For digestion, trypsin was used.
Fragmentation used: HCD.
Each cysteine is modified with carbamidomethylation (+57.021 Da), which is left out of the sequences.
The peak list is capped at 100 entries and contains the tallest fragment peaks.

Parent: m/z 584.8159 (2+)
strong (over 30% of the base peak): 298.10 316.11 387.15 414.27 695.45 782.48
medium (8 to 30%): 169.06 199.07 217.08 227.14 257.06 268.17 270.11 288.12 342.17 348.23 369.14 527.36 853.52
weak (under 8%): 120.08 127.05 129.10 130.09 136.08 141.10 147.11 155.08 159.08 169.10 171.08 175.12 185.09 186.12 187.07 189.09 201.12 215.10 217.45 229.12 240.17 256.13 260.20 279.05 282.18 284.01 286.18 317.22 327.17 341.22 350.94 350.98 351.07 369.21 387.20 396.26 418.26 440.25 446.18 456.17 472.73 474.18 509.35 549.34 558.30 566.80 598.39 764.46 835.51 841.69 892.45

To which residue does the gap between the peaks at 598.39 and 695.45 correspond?
The difference is 97.06, which corresponds to proline (P), residue mass 97.05.

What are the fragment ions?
{"y4": 414.27, "y7": 695.45, "b3-H2O": 298.10, "b3": 316.11, "y8": 782.48, "b4": 387.15, "y9": 853.52, "internal-SE-H2O": 199.07, "b4-H2O": 369.14, "b2-H2O": 169.06, "y5": 527.36, "internal-SE": 217.08, "a3": 288.12, "internal-LPG": 268.17, "y7 2+": 348.23, "b5": 474.18, "b2": 187.07, "internal-PG": 155.08, "internal-ASP": 256.13, "y6": 598.39, "internal-PALPGL": 549.34, "internal-PA": 169.10, "y9-H2O": 835.51, "y9-H2O 2+": 418.26, "a2": 159.08, "y1": 147.11, "y1-H2O": 129.10, "y2": 260.20, "y3": 317.22, "b5-H2O": 456.17, "y4-H2O": 396.26, "internal-PAL": 282.18, "internal-SE-CO": 189.09, "y1-NH3": 130.09, "y8-H2O": 764.46, "internal-SPAL": 369.21, "internal-ASPA": 327.17, "internal-PA-CO": 141.10, "internal-SP": 185.09}

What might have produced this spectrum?
[+42.0106]-GSEASPALPGLK
Posterior probability: 0.99
Lower-ranked matches: n/a

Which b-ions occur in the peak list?
b2, b3, b4 and b5.